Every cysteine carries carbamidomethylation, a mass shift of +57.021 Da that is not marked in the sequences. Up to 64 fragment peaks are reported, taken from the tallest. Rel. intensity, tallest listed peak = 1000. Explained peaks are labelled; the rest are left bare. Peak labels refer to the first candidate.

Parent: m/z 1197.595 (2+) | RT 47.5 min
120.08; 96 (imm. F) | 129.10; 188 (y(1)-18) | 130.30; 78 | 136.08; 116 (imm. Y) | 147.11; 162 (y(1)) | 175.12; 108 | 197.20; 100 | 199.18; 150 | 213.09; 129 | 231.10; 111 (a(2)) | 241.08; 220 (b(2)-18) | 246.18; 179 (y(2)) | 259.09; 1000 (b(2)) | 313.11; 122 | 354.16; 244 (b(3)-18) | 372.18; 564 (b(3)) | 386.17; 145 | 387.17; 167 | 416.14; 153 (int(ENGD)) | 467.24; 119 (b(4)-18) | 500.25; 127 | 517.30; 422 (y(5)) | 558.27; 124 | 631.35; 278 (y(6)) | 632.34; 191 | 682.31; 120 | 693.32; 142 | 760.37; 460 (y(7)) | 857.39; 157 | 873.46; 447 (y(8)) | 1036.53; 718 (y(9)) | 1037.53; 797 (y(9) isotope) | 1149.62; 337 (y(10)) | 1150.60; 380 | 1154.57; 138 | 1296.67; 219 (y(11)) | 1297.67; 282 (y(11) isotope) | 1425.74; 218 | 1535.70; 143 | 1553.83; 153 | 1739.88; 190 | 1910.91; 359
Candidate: EEIIGNGEQQFIYIENGDVVK, probability 0.99
Mods: none
Molecular formula: C106H164N26O37
Explained intensity: 67%
Bond coverage: 11 of 20
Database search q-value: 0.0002
From protein: Endoribonuclease LACTB2 (Lactb2, Q99KR3)
Residues: 111-131
Protein's organism: Mus musculus
Order not fixed by the main ion series: I4-Q10, G17-V19

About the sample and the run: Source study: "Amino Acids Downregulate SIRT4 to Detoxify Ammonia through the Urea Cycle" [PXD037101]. Sample from Mus musculus. Sample details: material: liver; extract: carbamyl-lysine peptide immunoenrichment. The peptides result from digestion with trypsin. Data were collected with HCD fragmentation on Orbitrap Fusion Lumos.